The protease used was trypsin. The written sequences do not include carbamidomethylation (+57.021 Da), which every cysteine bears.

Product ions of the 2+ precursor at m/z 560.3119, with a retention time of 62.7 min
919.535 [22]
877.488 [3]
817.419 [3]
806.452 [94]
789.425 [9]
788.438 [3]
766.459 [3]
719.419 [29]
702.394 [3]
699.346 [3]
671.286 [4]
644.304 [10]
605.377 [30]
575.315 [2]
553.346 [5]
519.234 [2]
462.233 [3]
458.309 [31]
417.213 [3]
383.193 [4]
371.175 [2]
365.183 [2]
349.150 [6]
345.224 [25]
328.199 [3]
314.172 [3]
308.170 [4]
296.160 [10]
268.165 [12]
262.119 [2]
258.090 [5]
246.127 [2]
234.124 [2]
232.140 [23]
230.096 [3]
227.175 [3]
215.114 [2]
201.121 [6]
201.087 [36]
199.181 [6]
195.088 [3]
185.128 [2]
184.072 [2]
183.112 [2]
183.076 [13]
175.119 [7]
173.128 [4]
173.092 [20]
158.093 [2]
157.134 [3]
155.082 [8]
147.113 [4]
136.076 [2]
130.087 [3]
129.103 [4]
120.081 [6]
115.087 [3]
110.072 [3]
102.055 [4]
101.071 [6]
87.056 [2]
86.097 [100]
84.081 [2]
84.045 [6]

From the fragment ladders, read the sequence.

Neutral precursor mass: 1118.609 Da, from m/z 560.3119 at charge 2+.

The y ions, taken from the C-terminus, build up from water plus a proton (19.018):
y1 175.119: +156.101 = R
y2 232.140: +57.021 = G
y3 345.224: +113.084 = L/I
y4 458.309: +113.085 = L/I
y5 605.377: +147.068 = F
y6 719.419: +114.042 = N
y7 806.452: +87.033 = S
y8 919.535: +113.083 = L/I
Remainder from the last y ion to MH+: 200.08 = tentatively A + E, order unknown

Take a proton (1.007) as the start and read the b series from the N-terminus:
b2 201.087: +200.080 = tentatively A + E, order unknown
b3 314.172: +113.085 = L/I

That gives <gap 200.080>LSNFLLGR; these steps do not settle the rest. L = Leu or Ile.

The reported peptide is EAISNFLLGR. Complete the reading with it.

- EA: calculated 200.080, observed 200.080
Peptide mass: 1118.608 Da (calculated).

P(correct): 99%
Fragment matches: L/I immonium at 86.10, y7 at 806.45, b2 at 201.09, y4 at 458.31, y5 at 605.38, y6 at 719.42, y3 at 345.22, y2 at 232.14, y8 at 919.54, a2 at 173.09, b2-18 at 183.08, b6-18 at 644.30, b3-18 at 296.16, y7-17 at 789.43, y1 at 175.12, internal-LL-28 at 199.18, internal-IS at 201.12, E-18 immonium at 84.05, F immonium at 120.08, internal-SNF at 349.15, internal-IS-28 at 173.13, a1 at 102.06, b4-18 at 383.19, b3 at 314.17, y7-18 at 788.44, y6-17 at 702.39, internal-ISNF at 462.23, y3-17 at 328.20, internal-AI-28 at 157.13, internal-LL at 227.18, N immonium at 87.06, y1-17 at 158.09, internal-NF at 262.12, y2-17 at 215.11, internal-NF-28 at 234.12, internal-IS-18 at 183.11, internal-AI at 185.13